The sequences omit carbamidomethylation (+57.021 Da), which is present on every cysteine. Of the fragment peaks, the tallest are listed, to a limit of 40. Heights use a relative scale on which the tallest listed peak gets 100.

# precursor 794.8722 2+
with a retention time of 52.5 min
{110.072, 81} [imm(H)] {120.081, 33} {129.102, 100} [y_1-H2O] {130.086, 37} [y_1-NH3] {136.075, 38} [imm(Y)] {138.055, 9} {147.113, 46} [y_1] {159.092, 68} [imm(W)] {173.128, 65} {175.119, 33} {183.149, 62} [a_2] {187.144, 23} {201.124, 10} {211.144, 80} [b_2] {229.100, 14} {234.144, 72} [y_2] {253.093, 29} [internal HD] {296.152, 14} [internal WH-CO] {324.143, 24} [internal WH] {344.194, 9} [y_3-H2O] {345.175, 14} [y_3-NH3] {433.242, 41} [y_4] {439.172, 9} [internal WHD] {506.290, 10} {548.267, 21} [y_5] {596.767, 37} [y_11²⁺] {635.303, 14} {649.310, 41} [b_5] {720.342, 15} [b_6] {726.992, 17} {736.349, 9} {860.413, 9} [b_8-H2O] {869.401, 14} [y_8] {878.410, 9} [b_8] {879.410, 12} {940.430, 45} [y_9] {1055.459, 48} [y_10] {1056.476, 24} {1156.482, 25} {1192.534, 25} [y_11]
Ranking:
1. [Delta:H(2)C(2)]-LAWHDAGTYDAQSK (85%)
Calculated monoisotopic mass: 1587.7318 Da | Error: -1.2 ppm | Explained intensity: 77% | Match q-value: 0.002 | Measured neutral mass: 1587.730 Da

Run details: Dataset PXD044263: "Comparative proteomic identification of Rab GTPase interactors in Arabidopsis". The specimen is from Arabidopsis thaliana. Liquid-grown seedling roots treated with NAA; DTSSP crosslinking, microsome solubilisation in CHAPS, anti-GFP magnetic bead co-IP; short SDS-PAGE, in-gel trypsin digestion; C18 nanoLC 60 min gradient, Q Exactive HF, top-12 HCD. The sample: strain: Col-0; material: roots; treatment: naphthyl acetic acid; dose: 5 µM; time: 3 days after treatment (17 days growth); medium: 0.3x Murashige and Skoog, 1% sucrose, liquid; extract: anti-GFP co-immunoprecipitation of crosslinked microsomes. Proteins were cut into peptides with trypsin.